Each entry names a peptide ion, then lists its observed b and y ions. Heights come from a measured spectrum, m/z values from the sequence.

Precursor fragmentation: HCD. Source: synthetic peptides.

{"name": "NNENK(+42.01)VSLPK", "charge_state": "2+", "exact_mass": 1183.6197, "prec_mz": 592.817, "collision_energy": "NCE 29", "ms2": [[147.113,140,"y1"],[229.093,270,"b2"],[244.166,999,"y2"],[358.136,140,"b3"],[444.282,400,"y4"],[472.179,60,"b4"],[535.796,70,"y9^2"],[543.350,270,"y5"],[642.284,80,"b5"],[713.456,150,"y6"],[741.353,20,"b6"],[827.499,430,"y7"],[956.541,370,"y8"]]}

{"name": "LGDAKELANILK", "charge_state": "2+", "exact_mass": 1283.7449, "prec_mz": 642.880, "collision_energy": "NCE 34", "ms2": [[147.113,999,"y1"],[171.113,340,"b2"],[260.197,779,"y2"],[286.140,410,"b3"],[357.177,180,"b4"],[373.281,80,"y3"],[456.743,240,"b9^2"],[464.795,110,"y8^2"],[485.272,70,"b5"],[487.324,70,"y4"],[500.314,320,"y9^2"],[513.285,70,"b10^2"],[557.827,280,"y10^2"],[558.361,130,"y5"],[586.338,450,"y11^2"],[614.314,90,"b6"],[671.445,280,"y6"],[727.398,120,"b7"],[798.436,150,"b8"],[800.488,490,"y7"],[912.479,400,"b9"],[928.583,260,"y8"],[999.620,140,"y9"],[1025.563,270,"b10"],[1138.647,90,"b11"]]}

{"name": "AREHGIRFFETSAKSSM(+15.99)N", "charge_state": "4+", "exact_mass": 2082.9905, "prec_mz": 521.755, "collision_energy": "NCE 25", "ms2": [[133.061,999,"y1"],[247.627,61,"b4^2"],[276.138,12,"b5^2"],[280.096,37,"y2"],[327.150,24,"y6^2"],[357.188,12,"b3"],[367.128,24,"y3"],[370.666,49,"y7^2"],[372.202,12,"b9^3"],[410.730,12,"b7^2"],[415.216,366,"b10^3"],[421.190,37,"y8^2"],[448.898,366,"b11^3"],[454.160,37,"y4"],[477.909,61,"b12^3"],[544.286,24,"b14^3"],[557.799,85,"b9^2"],[573.297,37,"b15^3"],[582.255,158,"y5"],[602.308,231,"b16^3"],[622.320,707,"b10^2"],[651.320,585,"b17^3"],[653.292,231,"y6"],[664.353,146,"b6"],[672.844,219,"b11^2"],[716.360,122,"b12^2"],[740.324,195,"y7"],[751.879,122,"b13^2"],[795.883,37,"y14^2"],[841.372,61,"y8"]]}